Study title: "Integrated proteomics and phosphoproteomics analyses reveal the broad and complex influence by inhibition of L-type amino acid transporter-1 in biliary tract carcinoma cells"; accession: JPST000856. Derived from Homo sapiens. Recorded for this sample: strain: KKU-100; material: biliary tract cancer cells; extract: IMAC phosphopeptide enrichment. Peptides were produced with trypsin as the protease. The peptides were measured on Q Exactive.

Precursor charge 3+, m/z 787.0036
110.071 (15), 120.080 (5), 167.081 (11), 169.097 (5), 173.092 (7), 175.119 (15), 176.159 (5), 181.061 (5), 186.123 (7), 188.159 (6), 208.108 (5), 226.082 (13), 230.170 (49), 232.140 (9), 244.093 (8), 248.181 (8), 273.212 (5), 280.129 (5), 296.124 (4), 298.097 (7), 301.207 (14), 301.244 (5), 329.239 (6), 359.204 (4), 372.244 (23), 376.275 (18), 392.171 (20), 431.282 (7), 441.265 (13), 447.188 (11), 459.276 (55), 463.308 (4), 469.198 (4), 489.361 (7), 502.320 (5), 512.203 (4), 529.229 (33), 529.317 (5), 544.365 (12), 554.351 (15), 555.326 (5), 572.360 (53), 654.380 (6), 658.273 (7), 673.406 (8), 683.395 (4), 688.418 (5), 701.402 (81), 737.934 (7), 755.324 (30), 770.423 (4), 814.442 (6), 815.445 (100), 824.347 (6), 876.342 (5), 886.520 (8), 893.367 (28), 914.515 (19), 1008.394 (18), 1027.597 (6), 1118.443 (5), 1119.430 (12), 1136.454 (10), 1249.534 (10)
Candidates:
* [TMT6plex]-AASIENVLQDS[Phospho]S[Phospho]PEHC[Carbamidomethyl]GR | very strong, 99%
Precursor error: -1.1 ppm
Matched intensity: 71%
Cleavages seen: 14 of 17
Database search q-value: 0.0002
From protein: E3 ubiquitin-protein ligase MGRN1 (MGRN1, O60291)
Taxon: Homo sapiens
Precursor neutral mass: 2357.989 Da
Stretches of unproven order: Q9-S12
Peak labels: 815.445 is b6 | 701.402 is b5 | 459.276 is b3 | 572.360 is b4 | 230.170 is intact tag | 529.229 is y4 | 755.324 is y6 | 372.244 is b2 | 392.171 is y3 | 914.515 is b7 | 110.071 is immonium H | 554.351 is b4-H2O | 175.119 is y1 | 301.207 is b1 | 441.265 is b3-H2O | 226.082 is int(EN-H2O) | 544.365 is a4 | 232.140 is y2 | 244.093 is int(EN) | 886.520 is a7 | 673.406 is a5 | 298.097 is int(HC[Carbamidomethyl]) | 658.273 is y5 | 431.282 is a3 | 1027.597 is b8 | 824.347 is y7-H3PO4 | 273.212 is a1 | 683.395 is b5-H2O | 512.203 is y4-NH3